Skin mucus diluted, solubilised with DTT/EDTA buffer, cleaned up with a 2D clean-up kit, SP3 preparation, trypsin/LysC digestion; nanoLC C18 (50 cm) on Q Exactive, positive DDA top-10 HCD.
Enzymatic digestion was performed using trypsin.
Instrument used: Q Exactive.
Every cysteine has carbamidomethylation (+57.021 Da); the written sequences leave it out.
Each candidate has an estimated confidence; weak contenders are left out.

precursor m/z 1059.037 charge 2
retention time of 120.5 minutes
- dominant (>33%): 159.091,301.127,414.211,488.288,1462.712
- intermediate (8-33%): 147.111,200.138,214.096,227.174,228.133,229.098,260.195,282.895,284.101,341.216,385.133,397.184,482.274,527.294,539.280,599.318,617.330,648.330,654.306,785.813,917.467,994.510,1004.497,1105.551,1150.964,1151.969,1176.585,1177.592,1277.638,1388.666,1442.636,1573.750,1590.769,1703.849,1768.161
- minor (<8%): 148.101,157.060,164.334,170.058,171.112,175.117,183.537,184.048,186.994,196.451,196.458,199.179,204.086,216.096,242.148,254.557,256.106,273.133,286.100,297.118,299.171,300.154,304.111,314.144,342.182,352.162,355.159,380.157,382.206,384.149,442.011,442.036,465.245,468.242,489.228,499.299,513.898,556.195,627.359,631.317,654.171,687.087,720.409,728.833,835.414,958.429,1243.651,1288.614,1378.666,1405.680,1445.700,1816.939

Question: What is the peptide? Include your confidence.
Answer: WNLLQGQTATSSNVEPMLK
Reliability: 99%

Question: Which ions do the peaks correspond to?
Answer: 147.111 y1, 159.091 imm W, 199.179 internal LL-28, 200.138 internal NL-28, 227.174 internal LL, 228.133 internal NL, 229.098 internal PM, 242.148 internal LQ, 260.195 y2, 273.133 a2, 284.101 b2-17, 299.171 internal LQG, 301.127 b2, 314.144 internal QGQ, 341.216 internal NLL, 342.182 internal PML, 397.184 b3-17, 414.211 b3, 488.288 y4, 499.299 a4, 527.294 b4, 599.318 y5-18, 617.330 y5, 917.467 y8, 994.510 b9-18, 1004.497 y9, 1105.551 y10, 1176.585 y11, 1277.638 y12, 1388.666 y13-17, 1405.680 y13, 1445.700 y14-17, 1462.712 y14, 1573.750 y15-17, 1590.769 y15, 1703.849 y16, 1816.939 y17

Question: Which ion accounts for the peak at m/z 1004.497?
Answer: Peak at m/z 1004.497, assigned y9: the last 9 residues (SSNVEPMLK), charge 1+.

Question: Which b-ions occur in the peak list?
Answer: b2, b3 and b4.

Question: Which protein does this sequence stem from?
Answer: Intermediate filament protein ON3-like (LOC115585627, A0A671YCQ4), residues 103 to 121.